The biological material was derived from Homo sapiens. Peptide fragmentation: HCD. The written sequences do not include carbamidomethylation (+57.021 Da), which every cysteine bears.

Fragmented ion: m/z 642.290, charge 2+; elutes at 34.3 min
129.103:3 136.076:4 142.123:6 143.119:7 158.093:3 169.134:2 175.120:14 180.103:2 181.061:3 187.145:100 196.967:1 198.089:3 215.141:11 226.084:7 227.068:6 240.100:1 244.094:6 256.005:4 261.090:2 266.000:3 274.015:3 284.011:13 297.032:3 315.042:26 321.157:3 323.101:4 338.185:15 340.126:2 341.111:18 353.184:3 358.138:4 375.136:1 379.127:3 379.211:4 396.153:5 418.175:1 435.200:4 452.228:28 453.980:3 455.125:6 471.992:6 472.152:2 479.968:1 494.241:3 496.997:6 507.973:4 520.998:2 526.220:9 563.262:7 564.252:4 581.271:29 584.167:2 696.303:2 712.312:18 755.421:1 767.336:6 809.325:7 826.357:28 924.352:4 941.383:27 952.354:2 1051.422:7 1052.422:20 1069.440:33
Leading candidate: TIQDNMENYR
Match probability: 99%
Chemical formula: C52H82N16O20S | Monoisotopic mass: 1282.5612 Da | Explained intensity: 67% | Observed mass: 1282.565 Da
Peak assignments:
mz,ion
136.076,imm. Y
158.093,y1-NH3
175.120,y1
187.145,a2
215.141,b2
244.094,QD internal
261.090,ME internal
321.157,y2-NH3
338.185,y2
358.138,QDN internal
375.136,NME internal
435.200,y3-NH3
452.228,y3
526.220,y8-H2O 2+
563.262,y4-H2O
581.271,y4
712.312,y5
809.325,y6-NH3
826.357,y6
924.352,y7-NH3
941.383,y7
1052.422,y8-NH3
1069.440,y8